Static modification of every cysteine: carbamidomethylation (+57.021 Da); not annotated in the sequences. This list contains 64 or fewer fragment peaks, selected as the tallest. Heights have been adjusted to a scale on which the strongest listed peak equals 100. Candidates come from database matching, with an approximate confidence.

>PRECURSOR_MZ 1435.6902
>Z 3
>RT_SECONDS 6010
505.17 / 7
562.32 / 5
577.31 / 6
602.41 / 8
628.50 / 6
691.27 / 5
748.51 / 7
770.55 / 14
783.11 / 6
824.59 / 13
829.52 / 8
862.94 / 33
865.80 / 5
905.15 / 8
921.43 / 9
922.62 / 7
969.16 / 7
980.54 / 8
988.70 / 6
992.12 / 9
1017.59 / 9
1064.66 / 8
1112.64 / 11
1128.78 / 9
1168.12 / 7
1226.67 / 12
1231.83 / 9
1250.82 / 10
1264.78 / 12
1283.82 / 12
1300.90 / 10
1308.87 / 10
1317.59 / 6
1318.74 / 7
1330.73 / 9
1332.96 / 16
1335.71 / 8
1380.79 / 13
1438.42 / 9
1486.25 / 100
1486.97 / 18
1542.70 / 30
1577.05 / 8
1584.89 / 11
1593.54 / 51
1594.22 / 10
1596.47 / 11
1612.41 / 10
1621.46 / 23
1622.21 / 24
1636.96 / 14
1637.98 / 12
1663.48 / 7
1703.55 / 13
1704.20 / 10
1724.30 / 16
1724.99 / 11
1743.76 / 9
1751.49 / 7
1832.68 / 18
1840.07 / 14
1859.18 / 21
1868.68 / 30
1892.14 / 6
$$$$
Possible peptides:
  DVNGALGCLYGTLPDVDEFGQFVISPDVVN[Deamidated]SFHQFGYVK (prob. 0.65)
  DVNGALGCLYGTLPDVDEFGQFVISPDVVNSFHQ[Deamidated]FGYVK (prob. 0.05)
Observed mass: 4304.049 Da
Assigned peaks for the leading candidate: 862.94 [y(15)++] | 969.16 [y(17)++] | 1112.64 [y(9)] | 1283.82 [y(34)+++] | 1308.87 [y(11)-H2O] | 1317.59 [b(13)-NH3] | 1330.73 [y(23)++] | 1486.25 [y(26)++] | 1542.70 [y(27)++] | 1593.54 [y(28)++] | 1703.55 [y(30)++] | 1724.99 [y(15)] | 1840.07 [y(32)++] | 1868.68 [y(33)++]

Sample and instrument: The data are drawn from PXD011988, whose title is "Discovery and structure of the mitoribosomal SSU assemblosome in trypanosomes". The sample originates from Trypanosoma brucei brucei TREU927. Sample conditions: strain: TREU927; material: affinity-purified mitoribosomal small subunit assembly intermediate. Peptides were generated by digestion with trypsin. MS/MS acquired on LTQ Orbitrap Elite. The fragment scans are low resolution (about ±0.5 m/z).